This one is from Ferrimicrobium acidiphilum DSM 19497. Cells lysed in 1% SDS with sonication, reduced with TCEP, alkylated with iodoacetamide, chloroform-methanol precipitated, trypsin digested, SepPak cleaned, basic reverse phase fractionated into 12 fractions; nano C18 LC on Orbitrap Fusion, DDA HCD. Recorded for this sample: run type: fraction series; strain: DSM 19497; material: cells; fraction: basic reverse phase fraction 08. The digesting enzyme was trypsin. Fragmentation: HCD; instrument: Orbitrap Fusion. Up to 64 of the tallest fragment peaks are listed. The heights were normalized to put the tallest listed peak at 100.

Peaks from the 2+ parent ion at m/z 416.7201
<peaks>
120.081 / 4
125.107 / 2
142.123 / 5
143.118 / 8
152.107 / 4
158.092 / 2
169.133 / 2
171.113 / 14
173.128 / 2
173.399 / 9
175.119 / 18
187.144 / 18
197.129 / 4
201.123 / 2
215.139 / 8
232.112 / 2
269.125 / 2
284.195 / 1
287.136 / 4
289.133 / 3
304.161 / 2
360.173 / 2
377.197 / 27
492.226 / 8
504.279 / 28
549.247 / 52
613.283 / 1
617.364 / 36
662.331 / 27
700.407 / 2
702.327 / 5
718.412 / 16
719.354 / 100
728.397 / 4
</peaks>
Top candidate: IGLGDAMR
Probability: 99%
Lower-ranked matches: none
Modified residues: none; Formula: C34H61N11O11S; Monoisotopic mass: 831.4273 Da; Cleavages seen: 6 of 7; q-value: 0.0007; Measured neutral mass: 831.426 Da; Residues whose order the peaks leave open: A6-M7
Ion assignments:
143.118  a2
158.092  y1-17
171.113  b2
175.119  y1
284.195  b3
289.133  y2-17
377.197  y3
492.226  y4
549.247  y5
662.331  y6
702.327  y7-17
719.354  y7